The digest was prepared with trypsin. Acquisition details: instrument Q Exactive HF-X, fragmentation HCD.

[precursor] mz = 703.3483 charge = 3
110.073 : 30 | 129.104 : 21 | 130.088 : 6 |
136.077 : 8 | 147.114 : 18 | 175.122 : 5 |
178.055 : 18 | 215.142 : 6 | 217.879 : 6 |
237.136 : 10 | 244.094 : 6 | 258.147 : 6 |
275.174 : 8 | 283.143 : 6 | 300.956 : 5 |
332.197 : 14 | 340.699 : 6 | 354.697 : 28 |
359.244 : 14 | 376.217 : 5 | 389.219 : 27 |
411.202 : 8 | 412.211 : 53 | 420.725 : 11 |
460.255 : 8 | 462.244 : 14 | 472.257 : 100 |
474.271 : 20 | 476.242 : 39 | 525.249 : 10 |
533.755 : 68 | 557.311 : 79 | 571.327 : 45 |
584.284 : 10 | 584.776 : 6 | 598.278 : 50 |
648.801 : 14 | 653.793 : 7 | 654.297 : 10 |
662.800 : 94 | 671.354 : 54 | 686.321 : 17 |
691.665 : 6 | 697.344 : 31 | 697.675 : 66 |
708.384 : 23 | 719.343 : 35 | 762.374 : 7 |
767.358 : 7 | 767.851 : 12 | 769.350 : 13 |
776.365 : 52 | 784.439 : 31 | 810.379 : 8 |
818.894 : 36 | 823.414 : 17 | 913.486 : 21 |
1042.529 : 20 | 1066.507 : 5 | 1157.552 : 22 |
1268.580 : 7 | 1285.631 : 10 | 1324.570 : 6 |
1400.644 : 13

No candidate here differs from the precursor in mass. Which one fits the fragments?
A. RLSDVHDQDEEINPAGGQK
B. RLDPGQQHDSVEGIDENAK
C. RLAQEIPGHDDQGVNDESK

It is A, RLSDVHDQDEEINPAGGQK. Matched b and y ions stand at 27 for A, 2 for B and 1 for C.

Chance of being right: 99%
Ions assigned: 110.073 = immonium H; 129.104 = y1-H2O; 130.088 = y1-NH3; 147.114 = y1; 237.136 = internal VH; 244.094 = internal DQ; 258.147 = y2-NH3; 275.174 = y2; 283.143 = internal NPA; 332.197 = y3; 354.697 = b6^2; 389.219 = y4; 411.202 = internal PAGGQ; 412.211 = b7^2; 460.255 = y5; 472.257 = b4; 476.242 = b8^2; 533.755 = b9^2; 557.311 = y6; 571.327 = b5; 598.278 = b10^2; 653.793 = b11-H2O^2; 654.297 = b11-H2O^2+i; 662.800 = b11^2; 671.354 = y7; 697.344 = p-H2O^3; 697.675 = p-NH3^3; 708.384 = b6; 719.343 = b12^2; 767.358 = b13-H2O^2; 767.851 = b13-NH3^2; 769.350 = y14^2; 776.365 = b13^2; 784.439 = y8; 810.379 = y15-NH3^2; 818.894 = y15^2; 823.414 = b7; 913.486 = y9; 1042.529 = y10; 1066.507 = b9; 1157.552 = y11; 1268.580 = y12-NH3; 1400.644 = y13